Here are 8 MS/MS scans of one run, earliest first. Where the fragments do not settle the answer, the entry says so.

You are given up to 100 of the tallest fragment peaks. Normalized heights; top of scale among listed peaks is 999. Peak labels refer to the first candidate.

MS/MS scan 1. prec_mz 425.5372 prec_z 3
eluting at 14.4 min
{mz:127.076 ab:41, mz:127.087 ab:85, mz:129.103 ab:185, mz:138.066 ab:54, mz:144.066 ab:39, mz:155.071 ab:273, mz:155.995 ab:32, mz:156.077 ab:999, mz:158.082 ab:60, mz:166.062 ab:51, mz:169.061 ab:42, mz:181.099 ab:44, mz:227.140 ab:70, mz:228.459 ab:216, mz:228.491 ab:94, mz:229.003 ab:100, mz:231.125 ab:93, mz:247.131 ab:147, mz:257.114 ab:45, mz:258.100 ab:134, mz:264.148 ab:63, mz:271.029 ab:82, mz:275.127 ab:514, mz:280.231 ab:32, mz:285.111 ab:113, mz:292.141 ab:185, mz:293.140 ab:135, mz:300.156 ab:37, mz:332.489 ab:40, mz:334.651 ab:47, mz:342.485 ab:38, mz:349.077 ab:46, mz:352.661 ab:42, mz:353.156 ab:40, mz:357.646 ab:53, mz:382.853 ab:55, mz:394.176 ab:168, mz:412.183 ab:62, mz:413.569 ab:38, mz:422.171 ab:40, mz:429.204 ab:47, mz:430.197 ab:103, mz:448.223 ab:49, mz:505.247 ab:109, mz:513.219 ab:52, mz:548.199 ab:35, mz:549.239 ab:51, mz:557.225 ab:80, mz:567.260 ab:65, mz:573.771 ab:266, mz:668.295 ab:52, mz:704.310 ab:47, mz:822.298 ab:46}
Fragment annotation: no assignments
Best candidate: no peptide assigned

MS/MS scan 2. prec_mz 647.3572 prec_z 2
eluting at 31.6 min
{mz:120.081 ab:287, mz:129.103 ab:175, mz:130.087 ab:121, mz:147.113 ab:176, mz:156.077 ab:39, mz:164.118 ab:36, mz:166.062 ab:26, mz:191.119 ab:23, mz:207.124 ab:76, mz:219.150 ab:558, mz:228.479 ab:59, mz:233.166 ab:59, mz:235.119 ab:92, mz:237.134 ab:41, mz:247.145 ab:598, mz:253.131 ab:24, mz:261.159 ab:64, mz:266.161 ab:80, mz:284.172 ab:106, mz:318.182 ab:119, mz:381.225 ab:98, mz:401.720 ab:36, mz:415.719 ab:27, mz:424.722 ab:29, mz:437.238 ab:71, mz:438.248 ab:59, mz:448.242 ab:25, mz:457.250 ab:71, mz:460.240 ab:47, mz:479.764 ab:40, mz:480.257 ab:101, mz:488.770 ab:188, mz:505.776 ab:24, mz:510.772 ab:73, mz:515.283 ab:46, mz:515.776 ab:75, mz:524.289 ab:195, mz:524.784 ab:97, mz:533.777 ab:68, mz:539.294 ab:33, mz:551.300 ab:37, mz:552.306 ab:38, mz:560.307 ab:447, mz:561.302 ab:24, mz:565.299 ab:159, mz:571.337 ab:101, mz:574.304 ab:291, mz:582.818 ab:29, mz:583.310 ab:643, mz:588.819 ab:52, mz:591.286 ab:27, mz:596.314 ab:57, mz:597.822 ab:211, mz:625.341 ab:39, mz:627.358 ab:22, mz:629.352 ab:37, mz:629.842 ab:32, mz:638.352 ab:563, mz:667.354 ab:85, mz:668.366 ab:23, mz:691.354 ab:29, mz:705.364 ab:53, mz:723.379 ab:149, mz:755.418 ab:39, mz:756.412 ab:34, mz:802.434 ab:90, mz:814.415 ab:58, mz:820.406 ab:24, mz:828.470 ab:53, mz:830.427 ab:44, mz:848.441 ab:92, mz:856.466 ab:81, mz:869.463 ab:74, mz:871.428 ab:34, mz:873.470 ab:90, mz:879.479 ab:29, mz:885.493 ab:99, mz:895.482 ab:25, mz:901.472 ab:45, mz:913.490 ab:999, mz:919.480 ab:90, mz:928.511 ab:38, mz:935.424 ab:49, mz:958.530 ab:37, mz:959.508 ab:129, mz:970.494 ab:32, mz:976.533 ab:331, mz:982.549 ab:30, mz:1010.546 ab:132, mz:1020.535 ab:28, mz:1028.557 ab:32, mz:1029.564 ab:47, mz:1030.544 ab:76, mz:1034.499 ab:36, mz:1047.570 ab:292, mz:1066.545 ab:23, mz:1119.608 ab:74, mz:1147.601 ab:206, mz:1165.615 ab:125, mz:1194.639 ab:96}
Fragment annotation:
| m/z | ion |
|---|---|
| 147.113 | y1 |
| 284.172 | y2 |
| 381.225 | y3 |
| 438.248 | y4 |
| 539.294 | y5 |
| 723.379 | y7 |
| 879.479 | y8 |
| 976.533 | y9 |
| 488.770 | y9++ |
| 1047.570 | y10 |
| 524.289 | y10++ |
| 1194.639 | y11 |
| 597.822 | y11++ |
| 247.145 | b2 |
| 318.182 | b3 |
| 571.337 | b5 |
| 755.418 | b7 |
| 856.466 | b8 |
| 913.490 | b9 |
| 457.250 | b9++ |
| 1010.546 | b10 |
| 505.776 | b10++ |
| 1147.601 | b11 |
| 574.304 | b11++ |
| 129.103 | y1-H2O |
| 130.087 | y1-NH3 |
| 266.161 | y2-H2O |
| 705.364 | y7-H2O |
| 958.530 | y9-H2O |
| 959.508 | y9-NH3 |
| 479.764 | y9-H2O++ |
| 480.257 | y9-NH3++ |
| 1029.564 | y10-H2O |
| 1030.544 | y10-NH3 |
| 515.283 | y10-H2O++ |
| 515.776 | y10-NH3++ |
| 588.819 | y11-H2O++ |
| 895.482 | b9-H2O |
| 448.242 | b9-H2O++ |
| 565.299 | b11-H2O++ |
| 219.150 | a2 |
| 828.470 | a8 |
| 885.493 | a9 |
| 982.549 | a10 |
| 1119.608 | a11 |
| 638.352 | p-H2O++ |
| 207.124 | internal-PH-CO |
| 235.119 | internal-PH |
| 596.314 | internal-PRPSTG |
| 120.081 | immonium F |
Best candidate: VFAPRPSTGPHK
Assignment confidence: 0.99
Other contenders: none
Mods: none; Molecular formula: C59H92N18O15; Error: +0.7 ppm; Intensity explained: 70%; Peptide ends: one end was not made by the enzyme

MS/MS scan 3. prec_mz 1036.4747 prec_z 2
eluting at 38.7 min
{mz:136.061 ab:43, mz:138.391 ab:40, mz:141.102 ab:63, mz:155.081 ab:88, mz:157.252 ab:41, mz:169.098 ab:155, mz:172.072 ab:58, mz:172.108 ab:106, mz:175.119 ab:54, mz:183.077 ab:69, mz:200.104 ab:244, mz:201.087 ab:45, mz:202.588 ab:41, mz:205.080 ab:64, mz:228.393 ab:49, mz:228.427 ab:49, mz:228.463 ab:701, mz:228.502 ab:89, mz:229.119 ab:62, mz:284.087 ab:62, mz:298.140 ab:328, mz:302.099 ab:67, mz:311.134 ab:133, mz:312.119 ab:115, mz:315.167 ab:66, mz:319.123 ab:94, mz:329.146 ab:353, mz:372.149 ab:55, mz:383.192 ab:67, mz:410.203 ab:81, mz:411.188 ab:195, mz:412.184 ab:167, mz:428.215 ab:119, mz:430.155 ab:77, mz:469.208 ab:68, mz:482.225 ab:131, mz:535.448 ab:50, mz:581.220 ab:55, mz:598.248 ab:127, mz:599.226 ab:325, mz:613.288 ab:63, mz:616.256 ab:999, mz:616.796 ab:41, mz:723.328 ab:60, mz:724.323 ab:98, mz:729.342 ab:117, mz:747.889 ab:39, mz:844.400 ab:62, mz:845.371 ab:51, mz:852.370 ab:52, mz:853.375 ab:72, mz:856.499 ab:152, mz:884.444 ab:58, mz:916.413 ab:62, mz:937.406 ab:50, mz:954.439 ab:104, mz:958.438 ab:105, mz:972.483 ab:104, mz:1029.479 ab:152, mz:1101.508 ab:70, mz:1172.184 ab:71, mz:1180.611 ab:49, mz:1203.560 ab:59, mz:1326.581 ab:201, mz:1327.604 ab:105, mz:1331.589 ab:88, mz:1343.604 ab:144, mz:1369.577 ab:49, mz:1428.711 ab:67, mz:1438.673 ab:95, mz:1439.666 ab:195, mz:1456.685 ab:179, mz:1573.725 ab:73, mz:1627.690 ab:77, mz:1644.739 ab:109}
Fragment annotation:
| m/z | ion |
|---|---|
| 205.080 | y2 |
| 319.123 | y3 |
| 616.256 | y6 |
| 729.342 | y7 |
| 1101.508 | y10 |
| 1331.589 | y12 |
| 1573.725 | y14 |
| 1644.739 | y15 |
| 200.104 | b2 |
| 329.146 | b3 |
| 428.215 | b4 |
| 613.288 | b6 |
| 1343.604 | b12 |
| 1456.685 | b13 |
| 302.099 | y3-NH3 |
| 430.155 | y4-H2O |
| 598.248 | y6-H2O |
| 599.226 | y6-NH3 |
| 1627.690 | y15-NH3 |
| 183.077 | b2-NH3 |
| 311.134 | b3-H2O |
| 312.119 | b3-NH3 |
| 410.203 | b4-H2O |
| 411.188 | b4-NH3 |
| 482.225 | b5-NH3 |
| 723.328 | b7-H2O |
| 724.323 | b7-NH3 |
| 852.370 | b8-H2O |
| 853.375 | b8-NH3 |
| 1326.581 | b12-NH3 |
| 1438.673 | b13-H2O |
| 1439.666 | b13-NH3 |
| 954.439 | b18-NH3++ |
| 172.108 | a2 |
| 141.102 | internal-PA-CO |
| 169.098 | internal-PA |
| 172.072 | internal-NG |
| 201.087 | internal-AE |
| 229.119 | internal-EV |
| 298.140 | internal-PAE |
| 372.149 | internal-NQE |
| 412.184 | internal-PAEN |
Best candidate: QAEVANQETKEDLPAENGE
Assignment confidence: 0.99
Other contenders: none
Mods: none; Molecular formula: C84H134N24O37; Error: +0.3 ppm; Intensity explained: 68%; From protein: Non-histone chromosomal protein HMG-14 (HMGN1, P05114); Peptide ends: one end was not made by the enzyme

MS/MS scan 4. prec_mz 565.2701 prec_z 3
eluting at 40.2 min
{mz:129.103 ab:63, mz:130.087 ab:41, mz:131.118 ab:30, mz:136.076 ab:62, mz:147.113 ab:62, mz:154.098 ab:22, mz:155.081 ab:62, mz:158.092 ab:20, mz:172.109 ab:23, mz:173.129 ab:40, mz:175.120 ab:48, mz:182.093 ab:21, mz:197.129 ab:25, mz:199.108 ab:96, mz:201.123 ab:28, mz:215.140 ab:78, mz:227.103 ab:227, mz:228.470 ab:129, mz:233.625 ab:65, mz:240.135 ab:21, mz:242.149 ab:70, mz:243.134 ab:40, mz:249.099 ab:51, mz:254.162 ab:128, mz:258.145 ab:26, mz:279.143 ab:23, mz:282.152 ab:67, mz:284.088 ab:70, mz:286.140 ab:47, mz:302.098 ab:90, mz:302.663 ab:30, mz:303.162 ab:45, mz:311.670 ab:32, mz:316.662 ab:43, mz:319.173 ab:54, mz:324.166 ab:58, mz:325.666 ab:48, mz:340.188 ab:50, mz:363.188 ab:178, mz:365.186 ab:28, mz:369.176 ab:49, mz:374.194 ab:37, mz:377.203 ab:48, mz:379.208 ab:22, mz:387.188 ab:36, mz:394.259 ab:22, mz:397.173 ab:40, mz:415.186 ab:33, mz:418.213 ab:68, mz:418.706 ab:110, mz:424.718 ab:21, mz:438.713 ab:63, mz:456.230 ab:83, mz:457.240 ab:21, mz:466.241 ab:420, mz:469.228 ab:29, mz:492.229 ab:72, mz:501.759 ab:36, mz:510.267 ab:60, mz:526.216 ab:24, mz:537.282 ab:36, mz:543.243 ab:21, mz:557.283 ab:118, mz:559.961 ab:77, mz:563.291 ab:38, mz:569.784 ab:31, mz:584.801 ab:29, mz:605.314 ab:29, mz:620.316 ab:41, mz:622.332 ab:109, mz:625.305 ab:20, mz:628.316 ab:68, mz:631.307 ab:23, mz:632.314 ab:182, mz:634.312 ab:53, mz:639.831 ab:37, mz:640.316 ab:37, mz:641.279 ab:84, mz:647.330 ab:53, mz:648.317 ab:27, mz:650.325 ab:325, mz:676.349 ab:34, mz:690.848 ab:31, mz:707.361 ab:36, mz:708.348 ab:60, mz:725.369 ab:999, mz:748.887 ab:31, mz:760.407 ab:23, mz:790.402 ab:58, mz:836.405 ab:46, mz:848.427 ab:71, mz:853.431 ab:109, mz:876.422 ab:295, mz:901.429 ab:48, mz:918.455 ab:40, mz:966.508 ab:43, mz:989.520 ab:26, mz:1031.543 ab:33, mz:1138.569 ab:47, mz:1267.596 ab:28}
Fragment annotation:
| m/z | ion |
|---|---|
| 175.120 | y1 |
| 319.173 | y3 |
| 456.230 | y4 |
| 557.283 | y5 |
| 279.143 | y5++ |
| 628.316 | y6 |
| 725.369 | y7 |
| 363.188 | y7++ |
| 853.431 | y8 |
| 966.508 | y9 |
| 1138.569 | y11 |
| 569.784 | y11++ |
| 1267.596 | y12 |
| 634.312 | y12++ |
| 690.848 | y13++ |
| 158.092 | y1-NH3 |
| 707.361 | y7-H2O |
| 708.348 | y7-NH3 |
| 836.405 | y8-NH3 |
| 418.213 | y8-H2O++ |
| 418.706 | y8-NH3++ |
| 625.305 | y12-H2O++ |
| 286.140 | a3 |
| 284.088 | internal-EGD-H2O |
| 302.098 | internal-EGD |
| 340.188 | internal-PEI |
| 415.186 | internal-IEGD |
| 469.228 | internal-PEIE |
| 641.279 | internal-PEIEGD |
Best candidate: SPEIEGDLQPATHGSR
Assignment confidence: 0.90
Other contenders: none
Mods: none; Molecular formula: C70H112N22O27; Error: -10.8 ppm; Intensity explained: 38%; From protein: NADH dehydrogenase [ubiquinone] 1 alpha subcomplex subunit 8 (NDUFA8, P51970); Peptide ends: one end was not made by the enzyme

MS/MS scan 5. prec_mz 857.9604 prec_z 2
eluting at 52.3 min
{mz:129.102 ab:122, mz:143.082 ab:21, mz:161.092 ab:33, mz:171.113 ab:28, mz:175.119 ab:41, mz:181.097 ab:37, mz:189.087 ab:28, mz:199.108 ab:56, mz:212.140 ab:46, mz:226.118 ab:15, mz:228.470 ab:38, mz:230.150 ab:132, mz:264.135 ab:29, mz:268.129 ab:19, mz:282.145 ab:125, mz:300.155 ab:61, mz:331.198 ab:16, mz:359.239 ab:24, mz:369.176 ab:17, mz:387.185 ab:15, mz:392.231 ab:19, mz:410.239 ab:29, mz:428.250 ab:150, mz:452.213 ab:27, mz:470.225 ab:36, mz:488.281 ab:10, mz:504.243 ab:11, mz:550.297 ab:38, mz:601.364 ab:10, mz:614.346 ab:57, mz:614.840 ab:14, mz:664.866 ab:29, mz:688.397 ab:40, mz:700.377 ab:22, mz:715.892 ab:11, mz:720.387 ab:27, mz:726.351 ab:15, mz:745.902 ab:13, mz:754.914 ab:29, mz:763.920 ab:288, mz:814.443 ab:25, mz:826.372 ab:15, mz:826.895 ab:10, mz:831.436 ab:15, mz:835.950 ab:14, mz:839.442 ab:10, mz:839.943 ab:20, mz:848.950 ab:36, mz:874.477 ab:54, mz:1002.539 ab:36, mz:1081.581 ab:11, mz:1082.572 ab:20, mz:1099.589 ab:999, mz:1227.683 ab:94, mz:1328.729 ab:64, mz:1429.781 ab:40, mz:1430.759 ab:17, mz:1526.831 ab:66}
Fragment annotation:
| m/z | ion |
|---|---|
| 175.119 | y1 |
| 359.239 | y3 |
| 488.281 | y4 |
| 601.364 | y5 |
| 688.397 | y6 |
| 874.477 | y7 |
| 1002.539 | y8 |
| 1099.589 | y9 |
| 550.297 | y9++ |
| 1227.683 | y10 |
| 614.346 | y10++ |
| 1328.729 | y11 |
| 664.866 | y11++ |
| 1429.781 | y12 |
| 1526.831 | y13 |
| 763.920 | y13++ |
| 814.443 | y14++ |
| 189.087 | b2 |
| 387.185 | b4 |
| 1081.581 | y9-H2O |
| 1082.572 | y9-NH3 |
| 754.914 | y13-H2O++ |
| 268.129 | b3-H2O |
| 369.176 | b4-H2O |
| 470.225 | b5-H2O |
| 161.092 | a2 |
| 848.950 | p-H2O++ |
| 171.113 | internal-TP-CO |
| 181.097 | internal-TP-H2O |
| 199.108 | internal-TP |
| 212.140 | internal-TK-H2O |
| 226.118 | internal-PQ |
| 230.150 | internal-TK |
| 282.145 | internal-TPT-H2O |
| 300.155 | internal-TPT |
| 331.198 | internal-TTK |
| 428.250 | internal-PTTK |
Best candidate: STPTTKPQWSLELAR
Assignment confidence: 0.99
Other contenders: none
Mods: none; Molecular formula: C76H123N21O24; Error: +0.7 ppm; Intensity explained: 85%; From protein: Transcription initiation factor TFIID subunit 2 (TAF2, Q6P1X5); Peptide ends: one end was not made by the enzyme

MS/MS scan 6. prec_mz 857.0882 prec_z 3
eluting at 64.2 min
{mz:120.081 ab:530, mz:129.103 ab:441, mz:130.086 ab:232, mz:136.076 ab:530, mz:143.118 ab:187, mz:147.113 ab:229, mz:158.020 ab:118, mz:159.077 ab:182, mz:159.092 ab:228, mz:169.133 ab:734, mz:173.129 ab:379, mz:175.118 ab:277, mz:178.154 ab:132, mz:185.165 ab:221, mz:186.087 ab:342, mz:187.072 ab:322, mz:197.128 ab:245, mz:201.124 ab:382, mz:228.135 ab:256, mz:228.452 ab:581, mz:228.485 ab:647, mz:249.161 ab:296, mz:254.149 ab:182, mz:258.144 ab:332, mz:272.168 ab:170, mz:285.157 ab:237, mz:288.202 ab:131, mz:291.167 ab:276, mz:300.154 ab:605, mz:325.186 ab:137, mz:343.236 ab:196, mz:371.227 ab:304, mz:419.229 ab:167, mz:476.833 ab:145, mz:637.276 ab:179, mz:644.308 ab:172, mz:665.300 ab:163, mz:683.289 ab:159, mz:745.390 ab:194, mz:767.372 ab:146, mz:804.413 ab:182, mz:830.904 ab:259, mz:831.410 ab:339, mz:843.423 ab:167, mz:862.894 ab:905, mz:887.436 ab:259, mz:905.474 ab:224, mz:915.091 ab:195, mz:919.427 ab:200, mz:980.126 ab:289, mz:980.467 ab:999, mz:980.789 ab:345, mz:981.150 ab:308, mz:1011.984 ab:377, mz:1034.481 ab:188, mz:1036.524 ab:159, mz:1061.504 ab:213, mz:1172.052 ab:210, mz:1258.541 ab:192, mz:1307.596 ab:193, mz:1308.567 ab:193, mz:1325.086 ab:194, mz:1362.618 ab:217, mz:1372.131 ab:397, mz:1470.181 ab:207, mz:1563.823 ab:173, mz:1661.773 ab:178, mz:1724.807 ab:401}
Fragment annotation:
| m/z | ion |
|---|---|
| 147.113 | y1 |
| 905.474 | y9 |
| 1036.524 | y10 |
| 1724.807 | y16 |
| 862.894 | y16++ |
| 919.427 | y17++ |
| 1011.984 | y19++ |
| 1061.504 | y20++ |
| 187.072 | b2 |
| 300.154 | b3 |
| 129.103 | y1-H2O |
| 130.086 | y1-NH3 |
| 830.904 | y16-CH4SO++ |
| 887.436 | y17-CH4SO++ |
| 159.077 | a2 |
| 285.157 | internal-VGQ |
| 120.081 | immonium F |
| 831.410 | y16-CH4SO++ isotope |
Best candidate: GELFVGQLPSEEM[+15.9949]VMTGSQGATRK picked at isotope +1
Assignment confidence: 0.80
Other contenders: GELFVGQLPSEEMVM[+15.9949]TGSQGATRK picked at isotope +1 - 0.05
The site of the modification is ambiguous.
From protein: Nucleolar complex protein 4 homolog (NOC4L, Q9BVI4)

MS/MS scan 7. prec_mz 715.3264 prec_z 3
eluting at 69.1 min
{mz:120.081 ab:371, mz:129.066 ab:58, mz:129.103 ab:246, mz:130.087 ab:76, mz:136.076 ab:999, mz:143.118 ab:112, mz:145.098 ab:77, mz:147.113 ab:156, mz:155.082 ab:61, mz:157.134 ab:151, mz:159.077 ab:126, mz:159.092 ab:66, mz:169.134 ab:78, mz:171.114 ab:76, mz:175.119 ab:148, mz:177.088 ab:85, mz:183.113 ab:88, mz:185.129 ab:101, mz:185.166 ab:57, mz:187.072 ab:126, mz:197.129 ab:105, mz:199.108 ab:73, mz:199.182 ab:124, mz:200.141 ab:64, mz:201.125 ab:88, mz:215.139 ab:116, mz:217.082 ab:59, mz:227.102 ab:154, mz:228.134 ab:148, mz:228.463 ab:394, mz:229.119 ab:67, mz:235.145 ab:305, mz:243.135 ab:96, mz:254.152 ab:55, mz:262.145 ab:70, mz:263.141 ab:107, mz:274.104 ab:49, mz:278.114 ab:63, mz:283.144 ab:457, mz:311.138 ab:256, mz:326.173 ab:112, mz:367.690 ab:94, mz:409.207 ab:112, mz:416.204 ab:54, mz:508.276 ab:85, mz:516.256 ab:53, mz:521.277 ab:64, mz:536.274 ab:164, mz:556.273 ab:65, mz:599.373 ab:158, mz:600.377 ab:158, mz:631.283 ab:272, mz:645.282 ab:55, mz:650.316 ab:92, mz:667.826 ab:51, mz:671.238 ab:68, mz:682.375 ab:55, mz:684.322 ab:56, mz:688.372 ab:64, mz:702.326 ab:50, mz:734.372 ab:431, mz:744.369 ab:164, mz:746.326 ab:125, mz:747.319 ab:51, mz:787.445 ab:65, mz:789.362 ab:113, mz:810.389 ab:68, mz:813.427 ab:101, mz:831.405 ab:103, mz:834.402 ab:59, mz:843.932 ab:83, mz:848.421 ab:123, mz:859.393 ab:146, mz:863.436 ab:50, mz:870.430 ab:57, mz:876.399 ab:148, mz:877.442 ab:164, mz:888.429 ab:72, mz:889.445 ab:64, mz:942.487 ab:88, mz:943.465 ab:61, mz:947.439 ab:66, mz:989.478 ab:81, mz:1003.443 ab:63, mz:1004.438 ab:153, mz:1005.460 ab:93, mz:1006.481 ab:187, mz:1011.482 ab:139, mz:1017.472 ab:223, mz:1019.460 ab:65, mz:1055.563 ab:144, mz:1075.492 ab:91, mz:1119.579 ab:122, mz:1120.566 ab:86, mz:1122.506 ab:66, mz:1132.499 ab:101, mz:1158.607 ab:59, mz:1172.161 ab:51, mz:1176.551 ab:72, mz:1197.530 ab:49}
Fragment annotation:
| m/z | ion |
|---|---|
| 147.113 | y1 |
| 409.207 | y3 |
| 508.276 | y4 |
| 734.372 | y6 |
| 367.690 | y6++ |
| 848.421 | y7 |
| 1011.482 | y8 |
| 1197.530 | y10 |
| 516.256 | b4 |
| 631.283 | b5 |
| 859.393 | b7 |
| 1003.443 | b9 |
| 1132.499 | b10 |
| 129.103 | y1-H2O |
| 130.087 | y1-NH3 |
| 416.204 | y7-NH3++ |
| 1122.506 | y9-H2O |
| 1005.460 | y17-H2O++ |
| 831.405 | a7 |
| 274.104 | internal-SGE |
| 326.173 | internal-PEV |
| 744.369 | internal-PRFDDL |
| 120.081 | immonium F |
| 136.076 | immonium Y |
| 1004.438 | b9 isotope |
Best candidate: DPRFDDLSGEYNPEVFDK picked at isotope +1
Assignment confidence: 0.98
Other contenders: none
Mods: none; Molecular formula: C95H135N23O34; Intensity explained: 35%; From protein: Ribosomal RNA processing protein 36 homolog (RRP36, Q96EU6)

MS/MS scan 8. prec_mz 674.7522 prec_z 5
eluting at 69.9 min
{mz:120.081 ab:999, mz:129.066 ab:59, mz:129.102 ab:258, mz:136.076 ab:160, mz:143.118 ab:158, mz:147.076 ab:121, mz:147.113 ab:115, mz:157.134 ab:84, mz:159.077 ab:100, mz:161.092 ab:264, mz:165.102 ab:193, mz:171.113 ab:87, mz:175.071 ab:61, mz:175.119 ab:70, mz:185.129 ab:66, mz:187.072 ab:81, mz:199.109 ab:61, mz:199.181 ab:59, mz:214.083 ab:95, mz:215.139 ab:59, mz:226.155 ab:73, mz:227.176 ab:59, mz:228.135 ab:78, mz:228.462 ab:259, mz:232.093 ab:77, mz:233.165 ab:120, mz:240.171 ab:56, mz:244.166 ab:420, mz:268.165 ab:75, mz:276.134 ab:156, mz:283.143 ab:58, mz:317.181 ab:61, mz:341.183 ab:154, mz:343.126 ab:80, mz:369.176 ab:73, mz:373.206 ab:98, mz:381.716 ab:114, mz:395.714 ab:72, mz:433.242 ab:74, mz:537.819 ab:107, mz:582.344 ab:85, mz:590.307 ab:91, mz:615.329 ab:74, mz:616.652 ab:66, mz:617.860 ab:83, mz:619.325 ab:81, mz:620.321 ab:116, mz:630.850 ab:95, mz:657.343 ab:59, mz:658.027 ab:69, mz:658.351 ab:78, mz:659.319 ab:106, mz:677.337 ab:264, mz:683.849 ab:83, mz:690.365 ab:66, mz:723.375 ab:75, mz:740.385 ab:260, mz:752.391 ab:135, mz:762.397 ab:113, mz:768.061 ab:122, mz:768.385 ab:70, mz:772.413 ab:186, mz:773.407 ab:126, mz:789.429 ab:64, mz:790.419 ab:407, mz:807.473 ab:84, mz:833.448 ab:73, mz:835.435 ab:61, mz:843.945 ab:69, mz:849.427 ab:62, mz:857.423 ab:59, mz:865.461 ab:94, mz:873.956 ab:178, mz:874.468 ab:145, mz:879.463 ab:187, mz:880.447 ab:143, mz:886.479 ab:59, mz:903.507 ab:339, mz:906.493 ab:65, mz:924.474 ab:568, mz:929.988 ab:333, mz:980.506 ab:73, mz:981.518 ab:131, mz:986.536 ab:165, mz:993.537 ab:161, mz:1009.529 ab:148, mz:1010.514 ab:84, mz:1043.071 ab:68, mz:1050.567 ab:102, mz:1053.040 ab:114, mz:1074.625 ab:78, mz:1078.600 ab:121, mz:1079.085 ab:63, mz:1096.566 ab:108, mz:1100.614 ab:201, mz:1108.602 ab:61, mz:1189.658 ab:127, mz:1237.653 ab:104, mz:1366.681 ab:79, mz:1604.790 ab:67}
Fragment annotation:
| m/z | ion |
|---|---|
| 147.113 | y1 |
| 244.166 | y2 |
| 615.329 | y5 |
| 752.391 | y6 |
| 433.242 | y7++ |
| 980.506 | y8 |
| 1108.602 | y9 |
| 1237.653 | y10 |
| 619.325 | y10++ |
| 1366.681 | y11 |
| 683.849 | y11++ |
| 740.385 | y12++ |
| 873.956 | y15++ |
| 924.474 | y16++ |
| 616.652 | y16+++ |
| 1009.529 | y18++ |
| 1053.040 | y19++ |
| 1096.566 | y20++ |
| 590.307 | b6 |
| 677.337 | b7 |
| 790.419 | b8 |
| 395.714 | b8++ |
| 903.507 | b9 |
| 1050.567 | b10 |
| 129.102 | y1-H2O |
| 226.155 | y2-H2O |
| 659.319 | b7-H2O |
| 772.413 | b8-H2O |
| 773.407 | b8-NH3 |
| 886.479 | b9-NH3 |
| 880.447 | b18-H2O++ |
| 993.537 | b20-H2O++ |
| 143.118 | internal-GL-CO |
| 147.076 | internal-SS-CO |
| 157.134 | internal-LA-CO |
| 171.113 | internal-GL |
| 175.071 | internal-SS |
| 185.129 | internal-LA |
| 199.181 | internal-IL-CO |
| 214.083 | internal-SSG-H2O |
| 215.139 | internal-LT |
| 227.176 | internal-IL |
| 232.093 | internal-SSG |
| 276.134 | internal-FQ |
| 369.176 | internal-GLTN[-17.0265] |
| 120.081 | immonium F |
Best candidate: GPHLANSILFQSSGLTN[-17.0265]GIIEEKDIHEELPK
Assignment confidence: 0.70
Other contenders: something else - 0.30

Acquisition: The sample material stems from Homo sapiens. Sample conditions: strain: HEK-293T; material: nuclear extract; extract: mNeonGreen-Trap immunoprecipitation. Digested with trypsin. The mass spectrometer used was Orbitrap Exploris 480, with HCD as the fragmentation method.